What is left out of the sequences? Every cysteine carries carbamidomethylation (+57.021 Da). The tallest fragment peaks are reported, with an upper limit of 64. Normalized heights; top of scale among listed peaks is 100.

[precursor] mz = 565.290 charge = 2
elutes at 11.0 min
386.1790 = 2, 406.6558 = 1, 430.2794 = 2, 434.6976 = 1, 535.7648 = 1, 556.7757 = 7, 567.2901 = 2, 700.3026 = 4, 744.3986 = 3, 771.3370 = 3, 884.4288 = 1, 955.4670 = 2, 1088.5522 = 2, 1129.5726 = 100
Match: RNDAQDALAR - firm
Mods: none | Theoretical neutral mass: 1128.5636 Da | Share of listed intensity explained: 93% | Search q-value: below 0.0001 | Residues whose order the peaks leave open: R1-D3, A4-D6
Labelled peaks: 1129.5726 is parent, 556.7757 is parent-NH3 2+, 700.3026 is b6, 771.3370 is b7, 744.3986 is y7, 430.2794 is y4, 955.4670 is b9, 386.1790 is b3, 884.4288 is b8

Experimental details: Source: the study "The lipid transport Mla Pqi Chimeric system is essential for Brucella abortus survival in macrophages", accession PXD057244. Sample organism: Brucella abortus. Recorded for this sample: material: cell lysate; extract: Strep-tag affinity pull-down of MpcA (MagStrep XT beads). The protein sample was treated with trypsin for digestion. Acquisition was done on timsTOF Pro.